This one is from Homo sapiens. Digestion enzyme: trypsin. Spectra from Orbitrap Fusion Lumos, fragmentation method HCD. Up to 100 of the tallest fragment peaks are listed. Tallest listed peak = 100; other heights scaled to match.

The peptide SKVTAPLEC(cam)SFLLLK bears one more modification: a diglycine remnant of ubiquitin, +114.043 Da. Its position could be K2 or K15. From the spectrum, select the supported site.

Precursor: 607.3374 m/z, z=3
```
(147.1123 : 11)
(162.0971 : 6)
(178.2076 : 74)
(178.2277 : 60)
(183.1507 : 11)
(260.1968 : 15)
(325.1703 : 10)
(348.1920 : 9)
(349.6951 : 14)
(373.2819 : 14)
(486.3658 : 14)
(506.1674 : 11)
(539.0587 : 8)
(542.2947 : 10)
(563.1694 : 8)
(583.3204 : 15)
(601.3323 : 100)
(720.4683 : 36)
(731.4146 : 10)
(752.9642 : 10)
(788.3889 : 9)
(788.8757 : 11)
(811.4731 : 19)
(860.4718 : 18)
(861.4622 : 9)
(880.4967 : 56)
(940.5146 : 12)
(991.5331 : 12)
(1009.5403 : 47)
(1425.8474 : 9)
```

The modification is located at K2, i.e. SK(gg)VTAPLEC(cam)SFLLLK. K2, not K15, is consistent with y6 at 720.4683, y7 at 880.4967 and y8 at 1009.5403.

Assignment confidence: 0.99
Matched peaks: 147.1123 y1 +K, 260.1968 y2 +L, 373.2819 y3 +L, 486.3658 y4 +L, 720.4683 y6 +SF, 880.4967 y7 +C(cam), 1009.5403 y8 +E, 601.3323 b5, 349.6951 b6²⁺ +P, 811.4731 b7 +L, 940.5146 b8 +E, 991.5331 y8-H2O, 583.3204 b5-H2O, 348.1920 internal-SFL